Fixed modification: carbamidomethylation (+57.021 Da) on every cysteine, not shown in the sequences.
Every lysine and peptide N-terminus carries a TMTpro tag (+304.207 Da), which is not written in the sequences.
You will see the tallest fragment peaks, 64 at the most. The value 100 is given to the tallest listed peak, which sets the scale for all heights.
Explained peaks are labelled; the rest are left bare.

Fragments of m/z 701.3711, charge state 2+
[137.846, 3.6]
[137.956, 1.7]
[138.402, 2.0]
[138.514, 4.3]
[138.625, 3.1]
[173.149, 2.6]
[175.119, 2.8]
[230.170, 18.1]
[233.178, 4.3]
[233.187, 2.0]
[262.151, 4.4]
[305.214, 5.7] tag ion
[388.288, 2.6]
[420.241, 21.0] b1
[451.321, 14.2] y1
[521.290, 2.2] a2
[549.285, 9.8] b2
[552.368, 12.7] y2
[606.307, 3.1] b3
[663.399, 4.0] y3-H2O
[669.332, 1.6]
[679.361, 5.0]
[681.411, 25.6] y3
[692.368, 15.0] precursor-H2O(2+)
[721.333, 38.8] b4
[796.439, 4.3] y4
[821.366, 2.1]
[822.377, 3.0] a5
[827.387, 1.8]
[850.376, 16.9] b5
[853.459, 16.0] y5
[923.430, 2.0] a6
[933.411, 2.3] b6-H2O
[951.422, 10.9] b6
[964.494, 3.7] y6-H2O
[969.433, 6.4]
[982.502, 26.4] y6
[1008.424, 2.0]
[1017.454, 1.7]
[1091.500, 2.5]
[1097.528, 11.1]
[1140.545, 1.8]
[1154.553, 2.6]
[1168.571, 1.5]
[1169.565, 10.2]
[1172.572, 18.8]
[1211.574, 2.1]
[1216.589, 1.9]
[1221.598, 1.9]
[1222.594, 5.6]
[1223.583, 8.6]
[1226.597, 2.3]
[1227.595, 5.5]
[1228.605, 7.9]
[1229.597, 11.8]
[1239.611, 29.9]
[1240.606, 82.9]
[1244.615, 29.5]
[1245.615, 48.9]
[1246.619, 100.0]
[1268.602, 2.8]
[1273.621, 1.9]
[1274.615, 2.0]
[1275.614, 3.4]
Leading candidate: DEGDETK - 0.99
Monoisotopic mass: 1400.7280 Da | Error: -0.3 ppm | Explained intensity: 34% | Bonds covered: 6 of 6 | Taxon: Mus musculus | Measured neutral mass: 1400.728 Da | Residues whose order the peaks leave open: none

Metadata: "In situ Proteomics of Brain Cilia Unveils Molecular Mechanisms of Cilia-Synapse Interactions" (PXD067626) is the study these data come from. The sample is from Mus musculus. The sample: extract: streptavidin-enriched biotinylated proteins; fraction: fraction 1. Peptides were produced with trypsin as the protease. Dissociation method: HCD.